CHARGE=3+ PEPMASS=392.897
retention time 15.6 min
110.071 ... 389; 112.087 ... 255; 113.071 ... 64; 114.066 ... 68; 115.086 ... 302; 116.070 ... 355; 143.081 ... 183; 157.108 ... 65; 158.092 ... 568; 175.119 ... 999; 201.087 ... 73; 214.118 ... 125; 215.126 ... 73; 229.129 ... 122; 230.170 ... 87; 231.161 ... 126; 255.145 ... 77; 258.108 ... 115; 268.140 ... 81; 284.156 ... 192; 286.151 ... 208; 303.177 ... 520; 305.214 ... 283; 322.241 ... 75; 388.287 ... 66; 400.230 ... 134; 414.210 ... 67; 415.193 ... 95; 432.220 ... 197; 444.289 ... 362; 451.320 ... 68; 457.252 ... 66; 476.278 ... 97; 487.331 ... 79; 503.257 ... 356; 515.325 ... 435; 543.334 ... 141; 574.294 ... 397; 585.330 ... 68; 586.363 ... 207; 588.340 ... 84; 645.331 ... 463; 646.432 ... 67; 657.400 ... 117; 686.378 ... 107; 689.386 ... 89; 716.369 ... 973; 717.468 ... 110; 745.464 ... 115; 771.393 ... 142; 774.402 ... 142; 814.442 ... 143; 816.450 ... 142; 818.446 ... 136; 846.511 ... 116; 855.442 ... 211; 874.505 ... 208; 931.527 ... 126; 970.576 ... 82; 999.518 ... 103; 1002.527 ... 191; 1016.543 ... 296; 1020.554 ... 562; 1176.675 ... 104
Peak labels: 112.087 = immonium R-NH3, 115.086 = internal AA-CO, 143.081 = internal AA, 157.108 = y1-H2O, 158.092 = y1-NH3, 175.119 = y1, 201.087 = internal AE, 214.118 = internal AAA, 229.129 = y2-NH3, 231.161 = b1 2+, 258.108 = internal AEG, 286.151 = y3-NH3, 303.177 = y3, 305.214 = intact tag, 414.210 = y4-H2O, 415.193 = y4-NH3, 432.220 = y4, 503.257 = y5, 515.325 = b2-NH3, 574.294 = y6, 586.363 = b3-NH3, 645.331 = y7, 657.400 = b4-NH3, 716.369 = y8, 717.468 = a5, 745.464 = b5, 846.511 = a6, 874.505 = b6, 931.527 = b7, 1176.675 = p
Leading candidate: [TMTpro]-RAAAAEGAR
Estimated probability: 0.99
Modified residues: a TMTpro tag on the N-terminus; Molecular formula: C42[13C]7H86N16[15N]2O15; Backbone bonds with an ion: 8 of 8; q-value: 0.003; From protein: Mannosyl-oligosaccharide glucosidase (Mogs, Q80UM7); Location: 9-17; Taxon: Mus musculus; Stretches of unproven order: none

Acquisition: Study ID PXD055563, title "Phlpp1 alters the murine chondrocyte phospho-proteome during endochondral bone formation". Taxon: Mus musculus. The study asks whether the phosphatases Phlpp1 and Phlpp2 regulate endochondral ossification and how their loss changes chondrocyte signaling. Chondrocytes from wild type, Phlpp1-/-, Phlpp2-/- and Phlpp1/2 double knockout mice were profiled by TMTpro-multiplexed total and phospho-proteomics, alongside transcriptomics. The protease here was trypsin. Mass spectrometer used: Orbitrap Fusion Lumos.